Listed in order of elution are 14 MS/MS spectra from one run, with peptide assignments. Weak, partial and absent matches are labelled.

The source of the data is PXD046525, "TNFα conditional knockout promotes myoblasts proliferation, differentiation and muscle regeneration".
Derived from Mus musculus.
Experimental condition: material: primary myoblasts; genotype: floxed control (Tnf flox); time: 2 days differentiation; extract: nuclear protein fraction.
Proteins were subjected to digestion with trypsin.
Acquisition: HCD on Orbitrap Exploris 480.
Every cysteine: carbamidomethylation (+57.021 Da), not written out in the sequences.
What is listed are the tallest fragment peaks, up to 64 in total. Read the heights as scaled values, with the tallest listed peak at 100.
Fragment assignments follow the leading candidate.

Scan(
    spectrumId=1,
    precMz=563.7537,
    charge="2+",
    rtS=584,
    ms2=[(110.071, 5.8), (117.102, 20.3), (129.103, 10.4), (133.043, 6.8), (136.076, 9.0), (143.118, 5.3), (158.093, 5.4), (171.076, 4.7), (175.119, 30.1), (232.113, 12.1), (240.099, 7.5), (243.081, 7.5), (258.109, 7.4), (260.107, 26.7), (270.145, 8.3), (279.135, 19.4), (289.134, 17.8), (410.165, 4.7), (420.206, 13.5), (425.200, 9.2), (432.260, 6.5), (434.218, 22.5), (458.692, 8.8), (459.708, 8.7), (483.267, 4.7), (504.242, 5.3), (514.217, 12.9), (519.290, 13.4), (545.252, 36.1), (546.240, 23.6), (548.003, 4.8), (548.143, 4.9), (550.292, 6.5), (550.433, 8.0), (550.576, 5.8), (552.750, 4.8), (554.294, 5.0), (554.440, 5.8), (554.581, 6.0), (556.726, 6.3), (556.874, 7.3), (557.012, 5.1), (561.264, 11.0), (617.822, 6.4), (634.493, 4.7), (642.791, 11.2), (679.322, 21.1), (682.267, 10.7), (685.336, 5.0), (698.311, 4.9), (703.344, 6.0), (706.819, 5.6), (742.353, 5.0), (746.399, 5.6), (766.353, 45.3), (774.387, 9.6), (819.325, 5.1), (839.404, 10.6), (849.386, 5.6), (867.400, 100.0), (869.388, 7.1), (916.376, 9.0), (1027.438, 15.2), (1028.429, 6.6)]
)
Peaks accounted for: nothing assigned
Proposed sequence: no peptide assigned

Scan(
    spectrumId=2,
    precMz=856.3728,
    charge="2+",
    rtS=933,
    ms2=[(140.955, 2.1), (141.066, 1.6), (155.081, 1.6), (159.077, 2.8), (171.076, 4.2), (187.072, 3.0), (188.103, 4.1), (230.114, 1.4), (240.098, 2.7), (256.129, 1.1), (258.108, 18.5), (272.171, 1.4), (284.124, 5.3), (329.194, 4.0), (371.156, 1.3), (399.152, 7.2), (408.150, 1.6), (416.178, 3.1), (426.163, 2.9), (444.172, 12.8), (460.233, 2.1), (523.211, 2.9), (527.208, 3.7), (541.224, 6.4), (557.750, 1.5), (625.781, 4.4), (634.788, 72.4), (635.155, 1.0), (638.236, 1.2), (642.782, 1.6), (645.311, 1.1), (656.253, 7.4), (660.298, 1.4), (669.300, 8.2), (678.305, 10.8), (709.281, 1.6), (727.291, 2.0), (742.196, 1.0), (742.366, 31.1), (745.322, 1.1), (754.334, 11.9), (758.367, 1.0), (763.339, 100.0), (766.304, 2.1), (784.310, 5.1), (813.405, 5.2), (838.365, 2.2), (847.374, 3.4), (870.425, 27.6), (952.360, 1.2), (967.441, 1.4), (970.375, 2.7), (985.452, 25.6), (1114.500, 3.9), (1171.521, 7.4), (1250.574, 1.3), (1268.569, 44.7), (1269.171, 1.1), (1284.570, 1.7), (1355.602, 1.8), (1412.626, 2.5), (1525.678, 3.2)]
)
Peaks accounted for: nothing assigned
Proposed sequence: not identified

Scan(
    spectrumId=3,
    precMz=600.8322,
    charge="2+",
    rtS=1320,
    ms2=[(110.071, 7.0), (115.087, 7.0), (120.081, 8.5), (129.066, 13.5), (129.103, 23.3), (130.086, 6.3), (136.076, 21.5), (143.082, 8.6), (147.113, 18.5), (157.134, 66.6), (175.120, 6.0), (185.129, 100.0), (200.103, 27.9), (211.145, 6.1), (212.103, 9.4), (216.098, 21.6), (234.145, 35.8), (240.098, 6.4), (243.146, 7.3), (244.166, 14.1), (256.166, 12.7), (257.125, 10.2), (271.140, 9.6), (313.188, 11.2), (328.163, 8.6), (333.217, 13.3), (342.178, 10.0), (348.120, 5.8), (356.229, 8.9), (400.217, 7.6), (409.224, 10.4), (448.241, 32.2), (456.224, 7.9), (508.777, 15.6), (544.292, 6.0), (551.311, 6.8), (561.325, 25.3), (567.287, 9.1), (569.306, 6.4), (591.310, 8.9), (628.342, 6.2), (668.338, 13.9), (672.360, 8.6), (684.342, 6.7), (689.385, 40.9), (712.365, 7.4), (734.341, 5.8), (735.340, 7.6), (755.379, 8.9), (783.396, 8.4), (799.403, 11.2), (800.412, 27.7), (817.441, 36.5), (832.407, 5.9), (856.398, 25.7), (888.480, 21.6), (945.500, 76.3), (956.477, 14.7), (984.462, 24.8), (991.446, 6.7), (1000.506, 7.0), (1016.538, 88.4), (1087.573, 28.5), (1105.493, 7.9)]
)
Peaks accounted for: nothing assigned
Proposed sequence: no confident match

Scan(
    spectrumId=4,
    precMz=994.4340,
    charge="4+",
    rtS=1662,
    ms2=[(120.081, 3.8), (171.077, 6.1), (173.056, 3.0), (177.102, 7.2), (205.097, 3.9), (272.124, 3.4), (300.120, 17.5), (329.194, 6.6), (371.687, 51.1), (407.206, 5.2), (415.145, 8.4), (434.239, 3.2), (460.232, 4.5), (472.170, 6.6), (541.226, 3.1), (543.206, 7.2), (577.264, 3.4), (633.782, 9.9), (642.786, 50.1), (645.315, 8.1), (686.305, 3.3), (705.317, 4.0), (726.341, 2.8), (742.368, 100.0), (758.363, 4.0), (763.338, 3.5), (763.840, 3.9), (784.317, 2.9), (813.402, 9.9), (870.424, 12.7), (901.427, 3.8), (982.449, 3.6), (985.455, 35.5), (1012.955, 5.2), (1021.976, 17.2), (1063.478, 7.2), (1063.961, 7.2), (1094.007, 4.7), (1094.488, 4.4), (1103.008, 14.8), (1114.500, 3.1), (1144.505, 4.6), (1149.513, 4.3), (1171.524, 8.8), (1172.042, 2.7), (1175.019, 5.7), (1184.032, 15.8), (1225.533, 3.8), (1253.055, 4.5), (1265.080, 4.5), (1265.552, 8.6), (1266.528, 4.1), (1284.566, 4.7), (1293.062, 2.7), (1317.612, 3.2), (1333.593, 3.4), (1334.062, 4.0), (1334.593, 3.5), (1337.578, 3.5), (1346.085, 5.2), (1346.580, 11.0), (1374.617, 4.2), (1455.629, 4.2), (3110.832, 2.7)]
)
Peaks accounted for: nothing assigned
Proposed sequence: unassigned

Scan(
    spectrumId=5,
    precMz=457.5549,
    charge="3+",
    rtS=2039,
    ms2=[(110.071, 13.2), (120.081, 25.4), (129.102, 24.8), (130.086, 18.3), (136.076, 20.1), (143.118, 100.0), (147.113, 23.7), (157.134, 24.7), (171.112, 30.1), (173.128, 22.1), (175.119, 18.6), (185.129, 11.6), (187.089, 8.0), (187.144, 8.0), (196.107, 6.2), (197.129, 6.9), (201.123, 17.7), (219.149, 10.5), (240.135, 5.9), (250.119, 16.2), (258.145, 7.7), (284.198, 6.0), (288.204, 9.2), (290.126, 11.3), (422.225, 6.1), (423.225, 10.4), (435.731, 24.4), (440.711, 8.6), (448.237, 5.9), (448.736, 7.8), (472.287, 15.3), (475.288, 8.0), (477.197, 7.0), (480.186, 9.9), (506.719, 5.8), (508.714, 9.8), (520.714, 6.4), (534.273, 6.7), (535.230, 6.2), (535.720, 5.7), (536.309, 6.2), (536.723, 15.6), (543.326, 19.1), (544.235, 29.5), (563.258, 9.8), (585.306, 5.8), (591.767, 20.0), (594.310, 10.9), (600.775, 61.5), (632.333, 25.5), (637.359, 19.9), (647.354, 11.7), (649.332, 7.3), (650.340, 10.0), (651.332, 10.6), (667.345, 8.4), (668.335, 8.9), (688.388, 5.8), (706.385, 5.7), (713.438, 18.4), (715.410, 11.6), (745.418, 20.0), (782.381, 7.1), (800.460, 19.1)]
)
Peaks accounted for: nothing assigned
Proposed sequence: unassigned

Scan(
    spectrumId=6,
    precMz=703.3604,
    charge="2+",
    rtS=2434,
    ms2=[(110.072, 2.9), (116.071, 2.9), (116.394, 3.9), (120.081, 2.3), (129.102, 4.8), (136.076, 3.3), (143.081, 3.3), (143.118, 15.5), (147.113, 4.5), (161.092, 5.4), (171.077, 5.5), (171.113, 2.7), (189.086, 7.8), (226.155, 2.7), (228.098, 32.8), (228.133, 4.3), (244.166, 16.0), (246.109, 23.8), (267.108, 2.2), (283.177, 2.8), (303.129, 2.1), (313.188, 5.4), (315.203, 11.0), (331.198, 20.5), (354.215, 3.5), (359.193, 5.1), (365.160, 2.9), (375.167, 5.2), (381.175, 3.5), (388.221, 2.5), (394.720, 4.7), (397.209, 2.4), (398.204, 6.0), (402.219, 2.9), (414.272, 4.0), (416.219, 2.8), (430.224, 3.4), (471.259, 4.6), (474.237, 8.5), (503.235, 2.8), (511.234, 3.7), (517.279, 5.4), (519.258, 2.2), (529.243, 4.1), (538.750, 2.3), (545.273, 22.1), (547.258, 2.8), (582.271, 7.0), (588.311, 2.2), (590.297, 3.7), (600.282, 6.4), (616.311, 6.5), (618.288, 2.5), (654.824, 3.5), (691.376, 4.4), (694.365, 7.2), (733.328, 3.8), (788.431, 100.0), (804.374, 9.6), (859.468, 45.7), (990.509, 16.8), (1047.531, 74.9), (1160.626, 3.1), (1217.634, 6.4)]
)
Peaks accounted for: nothing assigned
Proposed sequence: unknown

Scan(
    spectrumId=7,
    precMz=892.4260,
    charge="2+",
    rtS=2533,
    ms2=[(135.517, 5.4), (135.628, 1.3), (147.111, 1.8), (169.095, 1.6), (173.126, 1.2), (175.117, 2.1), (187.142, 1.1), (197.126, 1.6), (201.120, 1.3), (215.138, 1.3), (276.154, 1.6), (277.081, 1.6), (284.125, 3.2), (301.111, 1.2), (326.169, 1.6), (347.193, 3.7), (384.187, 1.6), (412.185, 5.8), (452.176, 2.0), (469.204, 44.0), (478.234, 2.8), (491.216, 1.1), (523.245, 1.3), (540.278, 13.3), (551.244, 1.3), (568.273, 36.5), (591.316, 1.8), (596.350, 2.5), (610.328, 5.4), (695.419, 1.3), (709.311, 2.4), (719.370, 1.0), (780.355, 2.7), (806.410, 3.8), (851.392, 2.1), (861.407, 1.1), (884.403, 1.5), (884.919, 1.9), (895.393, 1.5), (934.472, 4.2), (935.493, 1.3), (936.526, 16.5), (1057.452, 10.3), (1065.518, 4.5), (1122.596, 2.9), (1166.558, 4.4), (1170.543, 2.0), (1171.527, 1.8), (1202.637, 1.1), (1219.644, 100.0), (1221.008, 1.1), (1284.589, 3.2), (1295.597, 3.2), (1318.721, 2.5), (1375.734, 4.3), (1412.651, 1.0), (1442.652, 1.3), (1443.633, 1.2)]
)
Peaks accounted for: nothing assigned
Proposed sequence: unidentified

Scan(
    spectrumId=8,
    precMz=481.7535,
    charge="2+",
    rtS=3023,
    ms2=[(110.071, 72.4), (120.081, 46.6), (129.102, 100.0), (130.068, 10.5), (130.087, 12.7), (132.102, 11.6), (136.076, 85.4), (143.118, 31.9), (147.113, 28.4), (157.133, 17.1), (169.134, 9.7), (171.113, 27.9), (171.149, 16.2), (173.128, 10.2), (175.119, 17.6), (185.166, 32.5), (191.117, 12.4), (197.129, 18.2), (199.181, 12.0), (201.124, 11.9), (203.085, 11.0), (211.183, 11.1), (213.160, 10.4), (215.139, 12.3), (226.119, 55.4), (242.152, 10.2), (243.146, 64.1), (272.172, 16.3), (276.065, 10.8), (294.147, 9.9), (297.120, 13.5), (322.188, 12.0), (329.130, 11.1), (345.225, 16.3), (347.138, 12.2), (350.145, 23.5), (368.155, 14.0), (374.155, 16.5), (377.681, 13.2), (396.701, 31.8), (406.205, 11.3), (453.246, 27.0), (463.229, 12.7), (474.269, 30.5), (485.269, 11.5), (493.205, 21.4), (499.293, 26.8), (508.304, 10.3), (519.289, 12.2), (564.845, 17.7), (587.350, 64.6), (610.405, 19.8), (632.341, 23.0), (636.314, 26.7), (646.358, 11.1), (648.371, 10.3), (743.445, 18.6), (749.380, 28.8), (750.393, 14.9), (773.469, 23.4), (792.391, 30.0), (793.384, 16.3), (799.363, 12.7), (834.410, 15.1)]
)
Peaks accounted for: nothing assigned
Proposed sequence: no confident match

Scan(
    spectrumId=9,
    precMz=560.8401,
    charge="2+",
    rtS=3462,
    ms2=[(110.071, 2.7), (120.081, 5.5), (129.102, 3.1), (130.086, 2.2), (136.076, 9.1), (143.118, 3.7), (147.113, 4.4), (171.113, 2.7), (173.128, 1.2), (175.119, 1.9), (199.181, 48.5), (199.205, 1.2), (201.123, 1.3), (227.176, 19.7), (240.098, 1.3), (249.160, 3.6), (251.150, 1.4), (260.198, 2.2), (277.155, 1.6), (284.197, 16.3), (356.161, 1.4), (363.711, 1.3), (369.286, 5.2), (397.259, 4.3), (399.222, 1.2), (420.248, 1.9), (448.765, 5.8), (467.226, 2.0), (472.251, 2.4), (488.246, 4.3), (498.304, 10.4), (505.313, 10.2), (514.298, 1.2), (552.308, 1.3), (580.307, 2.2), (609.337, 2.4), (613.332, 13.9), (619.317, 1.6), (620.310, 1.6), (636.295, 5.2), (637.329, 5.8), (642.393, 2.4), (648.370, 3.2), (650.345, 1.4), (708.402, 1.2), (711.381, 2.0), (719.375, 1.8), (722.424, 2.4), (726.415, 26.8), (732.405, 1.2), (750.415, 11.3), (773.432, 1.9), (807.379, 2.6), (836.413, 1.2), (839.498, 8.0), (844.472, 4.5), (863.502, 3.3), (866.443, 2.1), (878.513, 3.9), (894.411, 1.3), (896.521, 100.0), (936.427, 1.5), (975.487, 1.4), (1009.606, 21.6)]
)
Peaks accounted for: nothing assigned
Proposed sequence: not identified

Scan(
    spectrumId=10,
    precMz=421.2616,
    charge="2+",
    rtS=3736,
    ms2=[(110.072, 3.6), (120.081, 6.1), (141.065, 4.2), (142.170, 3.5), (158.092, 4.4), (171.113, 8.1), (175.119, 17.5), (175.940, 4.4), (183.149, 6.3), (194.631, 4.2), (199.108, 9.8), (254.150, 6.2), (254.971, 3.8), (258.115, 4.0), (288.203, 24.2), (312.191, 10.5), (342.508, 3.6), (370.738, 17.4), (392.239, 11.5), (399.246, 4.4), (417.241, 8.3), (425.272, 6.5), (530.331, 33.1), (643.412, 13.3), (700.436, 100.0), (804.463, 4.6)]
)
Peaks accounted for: 175.119 y1 | 288.203 y2 | 417.241 y3 | 425.272 b4 | 158.092 y1-NH3
Proposed sequence: (ac)-IVLGELR (prob. 0.45) / (ac)-IVGLELR (prob. 0.05)

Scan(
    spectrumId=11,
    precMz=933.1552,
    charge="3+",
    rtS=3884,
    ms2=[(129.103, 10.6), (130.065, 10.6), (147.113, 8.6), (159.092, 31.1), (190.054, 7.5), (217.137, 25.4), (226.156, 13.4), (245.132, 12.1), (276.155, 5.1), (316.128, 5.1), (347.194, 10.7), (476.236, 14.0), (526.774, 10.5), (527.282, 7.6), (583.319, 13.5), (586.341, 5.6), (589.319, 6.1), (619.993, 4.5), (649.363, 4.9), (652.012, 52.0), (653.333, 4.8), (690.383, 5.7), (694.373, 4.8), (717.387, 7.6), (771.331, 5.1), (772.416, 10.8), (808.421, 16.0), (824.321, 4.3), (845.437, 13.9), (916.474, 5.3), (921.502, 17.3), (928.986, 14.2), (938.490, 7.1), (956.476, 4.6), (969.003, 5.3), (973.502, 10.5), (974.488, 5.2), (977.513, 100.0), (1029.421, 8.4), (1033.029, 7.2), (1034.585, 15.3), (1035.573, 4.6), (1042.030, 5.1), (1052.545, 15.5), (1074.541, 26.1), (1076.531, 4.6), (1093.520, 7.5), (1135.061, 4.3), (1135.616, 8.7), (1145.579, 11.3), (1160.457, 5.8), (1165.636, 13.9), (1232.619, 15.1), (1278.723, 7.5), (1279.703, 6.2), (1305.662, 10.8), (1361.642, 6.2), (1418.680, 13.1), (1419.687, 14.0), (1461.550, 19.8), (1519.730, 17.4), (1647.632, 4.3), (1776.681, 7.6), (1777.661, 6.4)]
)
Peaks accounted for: nothing assigned
Proposed sequence: no confident match

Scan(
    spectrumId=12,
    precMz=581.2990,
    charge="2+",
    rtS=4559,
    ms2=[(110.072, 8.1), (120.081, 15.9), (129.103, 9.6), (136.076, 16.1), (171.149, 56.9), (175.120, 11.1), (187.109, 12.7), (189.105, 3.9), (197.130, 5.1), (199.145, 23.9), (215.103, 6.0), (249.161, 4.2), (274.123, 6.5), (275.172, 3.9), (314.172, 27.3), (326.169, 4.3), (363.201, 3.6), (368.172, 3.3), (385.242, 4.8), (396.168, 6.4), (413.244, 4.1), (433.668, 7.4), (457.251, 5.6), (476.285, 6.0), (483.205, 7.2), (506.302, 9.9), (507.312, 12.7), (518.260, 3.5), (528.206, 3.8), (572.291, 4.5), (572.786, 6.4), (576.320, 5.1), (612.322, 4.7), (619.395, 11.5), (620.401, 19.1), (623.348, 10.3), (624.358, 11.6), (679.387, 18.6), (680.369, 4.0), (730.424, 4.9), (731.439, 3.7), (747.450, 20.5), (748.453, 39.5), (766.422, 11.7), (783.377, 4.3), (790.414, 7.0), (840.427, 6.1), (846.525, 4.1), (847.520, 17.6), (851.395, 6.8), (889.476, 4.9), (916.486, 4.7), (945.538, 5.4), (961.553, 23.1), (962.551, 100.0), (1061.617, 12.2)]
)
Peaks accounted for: nothing assigned
Proposed sequence: no confident match

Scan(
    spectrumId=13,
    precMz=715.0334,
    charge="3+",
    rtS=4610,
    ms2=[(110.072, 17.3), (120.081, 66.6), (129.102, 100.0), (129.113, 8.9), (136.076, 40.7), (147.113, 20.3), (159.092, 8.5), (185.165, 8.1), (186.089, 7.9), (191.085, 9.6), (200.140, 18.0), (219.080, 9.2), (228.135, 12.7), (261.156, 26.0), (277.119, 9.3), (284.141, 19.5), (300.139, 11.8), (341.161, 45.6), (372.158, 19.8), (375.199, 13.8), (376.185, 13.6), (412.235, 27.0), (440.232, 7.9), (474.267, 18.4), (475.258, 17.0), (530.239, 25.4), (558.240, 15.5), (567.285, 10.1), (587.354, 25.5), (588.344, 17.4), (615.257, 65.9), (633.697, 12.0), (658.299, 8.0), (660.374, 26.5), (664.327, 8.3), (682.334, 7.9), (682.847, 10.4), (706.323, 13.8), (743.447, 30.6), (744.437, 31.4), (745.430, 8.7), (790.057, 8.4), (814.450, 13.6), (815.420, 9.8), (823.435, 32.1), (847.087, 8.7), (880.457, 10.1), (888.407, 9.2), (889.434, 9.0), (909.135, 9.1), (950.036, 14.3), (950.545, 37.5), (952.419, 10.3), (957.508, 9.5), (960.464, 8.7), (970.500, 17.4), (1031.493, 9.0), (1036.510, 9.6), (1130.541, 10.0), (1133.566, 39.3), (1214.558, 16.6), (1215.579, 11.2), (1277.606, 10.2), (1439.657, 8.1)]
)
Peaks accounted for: nothing assigned
Proposed sequence: unidentified
Part of the spectrum fits: KDGVFLYFEDNAGVIVNNK [z=3] - 147.113 y1 | 261.156 y2 | 375.199 y3 | 474.267 y4 | 587.354 y5 | 660.374 b6 | 823.435 b7 | 970.500 b8

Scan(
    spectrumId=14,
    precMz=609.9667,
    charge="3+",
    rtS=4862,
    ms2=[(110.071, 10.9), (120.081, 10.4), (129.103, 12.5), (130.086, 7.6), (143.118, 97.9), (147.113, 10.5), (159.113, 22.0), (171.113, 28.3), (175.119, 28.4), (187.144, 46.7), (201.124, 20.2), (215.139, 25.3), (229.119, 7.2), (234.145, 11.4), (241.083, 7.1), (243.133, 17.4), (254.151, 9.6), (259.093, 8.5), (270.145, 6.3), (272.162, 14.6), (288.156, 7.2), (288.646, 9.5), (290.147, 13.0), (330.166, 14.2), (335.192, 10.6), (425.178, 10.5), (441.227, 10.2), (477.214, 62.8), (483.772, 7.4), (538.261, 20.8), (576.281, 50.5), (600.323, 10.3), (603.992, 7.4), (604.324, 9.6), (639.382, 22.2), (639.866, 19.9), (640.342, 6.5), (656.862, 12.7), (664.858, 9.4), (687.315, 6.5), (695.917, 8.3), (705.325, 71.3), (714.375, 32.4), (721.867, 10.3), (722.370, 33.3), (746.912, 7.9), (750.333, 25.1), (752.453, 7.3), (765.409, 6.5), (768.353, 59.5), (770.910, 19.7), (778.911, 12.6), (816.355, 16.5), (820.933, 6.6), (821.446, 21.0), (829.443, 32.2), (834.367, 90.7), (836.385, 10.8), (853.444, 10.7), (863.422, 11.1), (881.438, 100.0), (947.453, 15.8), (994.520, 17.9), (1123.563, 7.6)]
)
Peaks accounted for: nothing assigned
Proposed sequence: no confident match